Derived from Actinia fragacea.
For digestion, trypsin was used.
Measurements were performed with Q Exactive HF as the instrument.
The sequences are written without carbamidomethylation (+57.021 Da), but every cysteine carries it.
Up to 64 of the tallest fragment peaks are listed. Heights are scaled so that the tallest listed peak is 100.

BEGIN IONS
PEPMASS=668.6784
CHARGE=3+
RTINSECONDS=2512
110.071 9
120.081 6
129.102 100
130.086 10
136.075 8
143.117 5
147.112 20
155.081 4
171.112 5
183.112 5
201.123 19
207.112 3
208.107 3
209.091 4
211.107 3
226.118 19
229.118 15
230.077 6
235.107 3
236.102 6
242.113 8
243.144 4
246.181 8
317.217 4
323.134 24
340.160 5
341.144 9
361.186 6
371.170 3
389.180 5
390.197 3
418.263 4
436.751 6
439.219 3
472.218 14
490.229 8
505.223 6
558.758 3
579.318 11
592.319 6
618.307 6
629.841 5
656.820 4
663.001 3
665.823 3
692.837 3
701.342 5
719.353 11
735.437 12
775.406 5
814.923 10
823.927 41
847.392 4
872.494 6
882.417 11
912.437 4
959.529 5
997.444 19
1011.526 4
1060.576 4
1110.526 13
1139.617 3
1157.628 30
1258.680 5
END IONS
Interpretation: DNKPGSFTPTSHGFLTAVK, probability 99%
Modifications: none
Theoretical neutral mass: 2003.0112 Da
Explained intensity: 66%
Protein match: Uncharacterized protein LOC116294986 (LOC116294986, A0A6P8HTI4)
Neutral mass: 2003.013 Da
Order not fixed by the main ion series: D1-N2, G5-F7, G13-L15
Assigned peaks: 147.11 is y1 | 246.18 is y2 | 317.22 is y3 | 418.26 is y4 | 735.44 is y7 | 872.49 is y8 | 436.75 is y8++ | 959.53 is y9 | 1060.58 is y10 | 1157.63 is y11 | 579.32 is y11++ | 1258.68 is y12 | 629.84 is y12++ | 775.41 is y15++ | 823.93 is y16++ | 592.32 is y17+++ | 230.08 is b2 | 847.39 is b8 | 129.10 is y1-H2O | 130.09 is y1-NH3 | 201.12 is y4-NH3++ | 1139.62 is y11-H2O | 814.92 is y16-H2O++ | 340.16 is b3-H2O | 341.14 is b3-NH3 | 663.00 is prec-NH3+++ | 143.12 is int AV-CO | 155.08 is int PG | 171.11 is int AV | 207.11 is int SF-CO | 235.11 is int SF | 242.11 is int PGS | 243.14 is int NK | 389.18 is int PGSF | 490.23 is int PGSFT | 110.07 is immonium H | 120.08 is immonium F